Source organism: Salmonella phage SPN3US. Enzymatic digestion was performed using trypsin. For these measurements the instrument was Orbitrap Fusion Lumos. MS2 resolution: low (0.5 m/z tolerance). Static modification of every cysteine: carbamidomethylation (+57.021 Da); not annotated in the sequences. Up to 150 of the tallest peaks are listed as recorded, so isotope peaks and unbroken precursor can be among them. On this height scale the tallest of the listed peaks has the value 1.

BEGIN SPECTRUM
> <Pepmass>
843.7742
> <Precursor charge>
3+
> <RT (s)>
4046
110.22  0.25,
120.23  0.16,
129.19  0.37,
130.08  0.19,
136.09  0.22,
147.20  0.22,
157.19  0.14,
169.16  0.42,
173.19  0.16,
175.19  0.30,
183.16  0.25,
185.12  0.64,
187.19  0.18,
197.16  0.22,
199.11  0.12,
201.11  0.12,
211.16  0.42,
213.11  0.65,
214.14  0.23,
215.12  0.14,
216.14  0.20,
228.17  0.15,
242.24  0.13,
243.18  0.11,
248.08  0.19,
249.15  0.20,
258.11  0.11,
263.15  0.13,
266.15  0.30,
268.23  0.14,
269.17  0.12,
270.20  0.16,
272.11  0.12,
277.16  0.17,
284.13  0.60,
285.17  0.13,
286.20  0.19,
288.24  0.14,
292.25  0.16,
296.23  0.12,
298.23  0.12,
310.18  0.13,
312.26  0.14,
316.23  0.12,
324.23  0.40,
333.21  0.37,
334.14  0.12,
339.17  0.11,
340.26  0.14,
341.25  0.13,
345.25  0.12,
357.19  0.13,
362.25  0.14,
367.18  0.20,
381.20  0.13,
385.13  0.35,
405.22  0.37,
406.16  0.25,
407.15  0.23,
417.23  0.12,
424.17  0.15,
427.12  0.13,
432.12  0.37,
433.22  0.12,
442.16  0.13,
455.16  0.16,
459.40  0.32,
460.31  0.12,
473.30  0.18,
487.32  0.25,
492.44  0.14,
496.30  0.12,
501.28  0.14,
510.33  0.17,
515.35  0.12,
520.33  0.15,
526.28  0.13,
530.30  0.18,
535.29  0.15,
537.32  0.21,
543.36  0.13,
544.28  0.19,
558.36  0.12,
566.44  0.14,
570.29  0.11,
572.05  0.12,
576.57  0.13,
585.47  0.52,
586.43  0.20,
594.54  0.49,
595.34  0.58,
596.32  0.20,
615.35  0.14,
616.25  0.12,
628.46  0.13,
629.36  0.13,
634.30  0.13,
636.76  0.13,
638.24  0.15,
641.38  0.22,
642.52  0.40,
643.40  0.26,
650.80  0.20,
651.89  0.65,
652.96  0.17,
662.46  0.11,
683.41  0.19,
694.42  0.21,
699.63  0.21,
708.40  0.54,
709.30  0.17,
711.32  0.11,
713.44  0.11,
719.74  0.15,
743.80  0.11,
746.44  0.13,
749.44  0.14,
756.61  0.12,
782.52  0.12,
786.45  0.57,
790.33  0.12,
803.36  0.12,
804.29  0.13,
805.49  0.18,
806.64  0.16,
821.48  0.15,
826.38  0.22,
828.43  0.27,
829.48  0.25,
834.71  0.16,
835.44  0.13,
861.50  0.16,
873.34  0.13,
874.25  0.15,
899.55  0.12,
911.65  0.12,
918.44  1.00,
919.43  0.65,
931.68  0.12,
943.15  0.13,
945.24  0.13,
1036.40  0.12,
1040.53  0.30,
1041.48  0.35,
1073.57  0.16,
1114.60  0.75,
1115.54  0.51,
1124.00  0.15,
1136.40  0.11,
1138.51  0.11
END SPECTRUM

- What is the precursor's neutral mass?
  Mass (neutral) 2528.301 Da, computed as (m/z − 1.00728) × 3.

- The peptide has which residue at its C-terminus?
  Lysine, written K.

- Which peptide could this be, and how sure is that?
  DPATGQAHTAHTNLPVPLIYVGEK
ID confidence: 0.99

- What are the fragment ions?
  129.19 = y1-H2O+ | 136.09 = imm. Y | 147.20 = y1+ | 185.12 = a2+ | 213.11 = b2+ | 258.11 = y2-H2O+ | 266.15 = b3-H2O+ | 284.13 = b3+ | 333.21 = y3+ | 367.18 = b4-H2O+ | 385.13 = b4+ | 424.17 = b5-H2O+ | 432.12 = y4+ | 433.22 = y4+ M+1 | 442.16 = b5+ | 570.29 = b6+ | 594.54 = b12++ | 595.34 = y5+ | 596.32 = y5+ M+1 | 641.38 = b7+ | 651.89 = b13++ | 708.40 = y6+ | 709.30 = y6+ M+1 | 821.48 = y7+ | 911.65 = b18++ | 918.44 = y8+ | 919.43 = y8+ M+1 | 945.24 = y17++ | 1040.53 = b20-H2O++ | 1114.60 = y10+ | 1115.54 = y10+ M+1

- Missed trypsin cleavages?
  Missed sites: 0.

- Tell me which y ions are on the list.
  y1, y3, y4, y5, y6, y7, y8, y10 and y17.

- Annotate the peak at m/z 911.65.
  m/z 911.65 is b18++: the first 18 residues (DPATGQAHTAHTNLPVPL), charge 2+.

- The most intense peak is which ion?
  m/z: 918.44 | Ion: y8+ | Description: the last 8 residues (PLIYVGEK), charge 1+